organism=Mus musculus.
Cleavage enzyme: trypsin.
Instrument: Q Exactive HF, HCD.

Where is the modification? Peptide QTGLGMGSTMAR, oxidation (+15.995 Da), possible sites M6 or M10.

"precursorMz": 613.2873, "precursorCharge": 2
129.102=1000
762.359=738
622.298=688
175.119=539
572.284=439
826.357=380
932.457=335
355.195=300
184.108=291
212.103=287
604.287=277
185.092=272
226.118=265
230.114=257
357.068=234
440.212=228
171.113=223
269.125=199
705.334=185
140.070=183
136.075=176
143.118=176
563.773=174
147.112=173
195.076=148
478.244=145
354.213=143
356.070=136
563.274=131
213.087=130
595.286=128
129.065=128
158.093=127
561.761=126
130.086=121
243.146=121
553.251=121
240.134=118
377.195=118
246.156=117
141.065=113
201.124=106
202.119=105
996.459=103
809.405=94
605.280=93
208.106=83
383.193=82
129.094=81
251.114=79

What is seen for y3 at 377.195, y4 at 478.244 and y6 at 622.298 fits M6 and does not fit M10. The modification is placed on M6, which gives QTGLGM[+15.9949]GSTMAR.

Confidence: 0.99
Fragment matches: 158.093 [y1-NH3], 175.119 [y1], 202.119 [a2], 212.103 [b2-H2O], 213.087 [b2-NH3], 230.114 [b2], 246.156 [y2], 269.125 [b3-H2O], 377.195 [y3], 383.193 [b4-NH3], 440.212 [b5-NH3], 478.244 [y4], 622.298 [y6], 705.334 [y7-CH4SO], 762.359 [y8-CH4SO], 826.357 [y8], 932.457 [y10-CH4SO], 996.459 [y10]